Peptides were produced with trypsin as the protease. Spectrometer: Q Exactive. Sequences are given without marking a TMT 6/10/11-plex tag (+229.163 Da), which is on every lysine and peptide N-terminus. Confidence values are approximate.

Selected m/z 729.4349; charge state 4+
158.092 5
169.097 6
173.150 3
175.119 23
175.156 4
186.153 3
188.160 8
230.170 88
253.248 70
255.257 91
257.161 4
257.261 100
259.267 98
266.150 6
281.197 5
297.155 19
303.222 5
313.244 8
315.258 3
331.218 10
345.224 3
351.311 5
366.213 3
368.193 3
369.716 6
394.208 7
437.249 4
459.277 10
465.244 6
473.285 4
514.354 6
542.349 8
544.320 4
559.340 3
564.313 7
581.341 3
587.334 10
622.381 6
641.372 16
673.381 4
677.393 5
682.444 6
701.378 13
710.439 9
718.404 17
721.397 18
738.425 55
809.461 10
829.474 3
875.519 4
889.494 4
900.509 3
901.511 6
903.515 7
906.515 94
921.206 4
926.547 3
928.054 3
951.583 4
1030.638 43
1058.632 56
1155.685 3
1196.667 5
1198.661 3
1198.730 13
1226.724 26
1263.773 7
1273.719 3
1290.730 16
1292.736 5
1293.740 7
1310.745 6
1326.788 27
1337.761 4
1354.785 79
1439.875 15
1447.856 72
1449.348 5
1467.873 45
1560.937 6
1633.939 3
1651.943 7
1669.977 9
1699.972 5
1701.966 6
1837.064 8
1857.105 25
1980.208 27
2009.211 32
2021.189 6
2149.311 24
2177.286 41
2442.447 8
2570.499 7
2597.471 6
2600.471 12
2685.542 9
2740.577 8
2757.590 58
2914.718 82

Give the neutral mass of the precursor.
Using (m/z − 1.00728) × 4, the mass is 2913.710 Da.

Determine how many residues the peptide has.
21 amino acid residues.

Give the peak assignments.
y9 906.52 | whole tag 230.17 | prec 2914.72 | b8 1354.79 | y12 1447.86 | b5 1058.63 | y7 738.43 | b9 1467.87 | a5 1030.64 | b14 2177.29 | b12 2009.21 | a8 1326.79 | b7 1226.72 | y16 1857.11 | a14 2149.31 | y1 175.12 | int PAQ 297.16 | y7-NH3 721.40 | y6 641.37 | a9 1439.88 | a7 1198.73 | b4 701.38 | y8 809.46 | b3 587.33 | b2 459.28 | b1 331.22 | int PSKPA 710.44 | b17 2442.45 | int PSK 542.35 | int PPAQ 394.21 | int PPAQAV 564.31 | y10 1263.77 | b18 2570.50 | b11 1651.94 | int PPAQA 465.24 | y13 1560.94 | y7 2+ 369.72 | int PAP 266.15 | int PA 169.10 | a1 303.22 | y1-NH3 158.09 | y9-NH3 889.49 | b8-NH3 1337.76 | y4 473.29 | a4 673.38 | y5 544.32 | y2-NH3 257.16 | b6 1155.69 | a3 559.34 | b11-H2O 1633.94 | y3 345.22 | int PAQA 368.19

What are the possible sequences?
1. TQQNKPAQLPSKPAPPAQAVR - 99%

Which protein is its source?
Hyaluronan/mRNA-binding protein domain-containing protein (KIW84_033284, A0A9D4XWH1, Pisum sativum), residues 45 to 65.

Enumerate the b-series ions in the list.
b1, b2, b3, b4, b5, b6, b7, b8, b9, b11, b12, b14, b17 and b18.

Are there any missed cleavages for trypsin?
No missed sites.

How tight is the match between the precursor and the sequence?
The calculated m/z equals 729.4353; accordingly, the error equals -0.5 ppm.